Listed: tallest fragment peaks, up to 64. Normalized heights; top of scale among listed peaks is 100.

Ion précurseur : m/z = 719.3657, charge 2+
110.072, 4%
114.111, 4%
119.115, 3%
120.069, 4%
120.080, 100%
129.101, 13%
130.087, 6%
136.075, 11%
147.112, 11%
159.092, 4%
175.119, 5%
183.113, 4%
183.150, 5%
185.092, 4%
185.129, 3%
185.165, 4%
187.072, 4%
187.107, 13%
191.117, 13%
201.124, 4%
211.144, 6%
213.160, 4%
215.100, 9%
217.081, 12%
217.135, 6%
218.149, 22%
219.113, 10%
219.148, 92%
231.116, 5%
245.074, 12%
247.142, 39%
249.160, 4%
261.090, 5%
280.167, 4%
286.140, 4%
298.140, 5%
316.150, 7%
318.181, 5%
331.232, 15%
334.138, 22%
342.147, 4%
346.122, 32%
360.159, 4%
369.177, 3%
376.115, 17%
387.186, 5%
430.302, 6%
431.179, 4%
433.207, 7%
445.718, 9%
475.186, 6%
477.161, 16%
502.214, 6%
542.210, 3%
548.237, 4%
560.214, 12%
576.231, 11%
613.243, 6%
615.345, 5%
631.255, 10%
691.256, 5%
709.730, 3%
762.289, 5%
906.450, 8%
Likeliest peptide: VFADVTDEMVIAK
Assignment confidence: 99%
Calculated mass: 1436.7221 Da | Matched intensity: 78% | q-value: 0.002 | Measured neutral mass: 1436.717 Da | Cleavage: one end was not made by the enzyme | Order taken from the database: V1-F2, T6-M9
Ions assigned: 147.112: y1 | 218.149: y2 | 331.232: y3 | 430.302: y4 | 906.450: y8 | 247.142: b2 | 318.181: b3 | 433.207: b4 | 129.101: y1-H2O | 130.087: y1-NH3 | 201.124: y2-NH3 | 219.148: a2 | 185.129: IA internal | 185.165: VI-CO internal | 187.072: AD internal | 187.107: DV-CO internal | 191.117: FA-CO internal | 213.160: VI internal | 215.100: DV internal | 217.081: TD internal | 219.113: FA internal | 231.116: MV internal | 245.074: DE internal | 261.090: EM internal | 286.140: ADV internal | 298.140: DVT-H2O internal | 316.150: DVT internal | 334.138: FAD internal | 342.147: EMV-H2O internal | 346.122: TDE internal | 360.159: EMV internal | 376.115: DEM internal | 387.186: ADVT internal | 475.186: DEMV internal | 477.161: TDEM internal | 120.080: imm. F

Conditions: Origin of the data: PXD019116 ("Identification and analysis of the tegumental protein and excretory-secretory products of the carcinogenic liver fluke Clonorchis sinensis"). Species in the dataset: Rattus norvegicus and Clonorchis sinensis. Sample conditions: time: adult stage. Protease for the digest: trypsin. Acquired on LTQ Orbitrap Elite.